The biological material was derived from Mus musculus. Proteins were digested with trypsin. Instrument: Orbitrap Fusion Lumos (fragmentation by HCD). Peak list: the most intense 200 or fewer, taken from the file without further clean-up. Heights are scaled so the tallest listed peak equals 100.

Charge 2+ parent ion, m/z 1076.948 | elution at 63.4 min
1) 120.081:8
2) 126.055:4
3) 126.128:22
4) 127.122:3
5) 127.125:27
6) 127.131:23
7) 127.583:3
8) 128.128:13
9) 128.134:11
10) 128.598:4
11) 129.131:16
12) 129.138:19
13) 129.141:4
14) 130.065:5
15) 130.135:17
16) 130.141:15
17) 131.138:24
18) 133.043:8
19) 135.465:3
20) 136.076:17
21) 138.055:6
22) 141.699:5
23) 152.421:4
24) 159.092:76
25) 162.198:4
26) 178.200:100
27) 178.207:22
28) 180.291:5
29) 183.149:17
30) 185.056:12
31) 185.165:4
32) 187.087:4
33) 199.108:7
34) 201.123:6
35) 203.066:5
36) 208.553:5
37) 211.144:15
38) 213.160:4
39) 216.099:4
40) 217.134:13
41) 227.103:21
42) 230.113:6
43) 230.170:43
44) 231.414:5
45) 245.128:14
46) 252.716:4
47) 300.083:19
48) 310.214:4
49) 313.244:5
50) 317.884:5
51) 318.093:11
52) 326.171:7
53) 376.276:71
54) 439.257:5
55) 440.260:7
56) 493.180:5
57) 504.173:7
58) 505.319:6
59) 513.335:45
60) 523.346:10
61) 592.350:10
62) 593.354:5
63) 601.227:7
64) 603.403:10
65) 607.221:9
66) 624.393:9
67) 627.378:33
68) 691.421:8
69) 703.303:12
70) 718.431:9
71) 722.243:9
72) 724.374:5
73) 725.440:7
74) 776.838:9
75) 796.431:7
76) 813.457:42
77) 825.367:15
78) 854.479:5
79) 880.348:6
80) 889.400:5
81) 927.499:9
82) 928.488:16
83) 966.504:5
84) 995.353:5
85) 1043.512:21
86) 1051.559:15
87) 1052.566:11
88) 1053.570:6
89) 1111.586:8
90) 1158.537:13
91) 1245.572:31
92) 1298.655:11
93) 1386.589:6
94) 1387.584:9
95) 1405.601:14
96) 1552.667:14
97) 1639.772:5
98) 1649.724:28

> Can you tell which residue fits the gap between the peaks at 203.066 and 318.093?
A difference of 115.027 is observed; it matches aspartate (D), residue mass 115.027.

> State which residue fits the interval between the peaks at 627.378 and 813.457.
A difference of 186.079 is observed; it matches tryptophan (W), residue mass 186.079.

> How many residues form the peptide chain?
A total of 15 residues.

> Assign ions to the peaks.
y1 +K[TMT6plex] at 376.276 | y2 +H at 513.335 | y3 +N at 627.378 | y4 +W at 813.457 | y5 +D at 928.488 | y6 +D at 1043.512 | y7 +D at 1158.537 | y8 +S at 1245.572 | y9 +C[Carbamidomethyl] at 1405.601 | y9 2+ at 703.303 | y10 +F at 1552.667 | y10 2+ at 776.838 | y11 +P at 1649.724 | y11 2+ at 825.367 | b2 +DS at 203.066 | b3 +D at 318.093 | b4 +W at 504.173 | b5 +P at 601.227 | b8 +FC[Carbamidomethyl]S at 995.353 | y4-NH3 at 796.431 | y9-H2O at 1387.584 | b2-H2O at 185.056 | b3-H2O at 300.083 | int PF-CO at 217.134 | int PF at 245.128 | int PFC[Carbamidomethyl]SD at 607.221 | int PFC[Carbamidomethyl]SDD at 722.243 | immonium F at 120.081 | immonium C(cam) at 133.043 | immonium W at 159.092 | cleaved tag at 230.170 | reporter ion at 126.128 | reporter ion at 127.122 | reporter ion at 127.125 | reporter ion at 127.131 | reporter ion at 128.128 | reporter ion at 128.134 | reporter ion at 129.131 | reporter ion at 129.138 | reporter ion at 129.141 | reporter ion at 130.135 | reporter ion at 130.141 | reporter ion at 131.138

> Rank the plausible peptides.
  DSDWPFC[Carbamidomethyl]SDDDWNHK[TMT6plex] - firm

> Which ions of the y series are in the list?
y1, y2, y3, y4, y5, y6, y7, y8, y9, y10 and y11.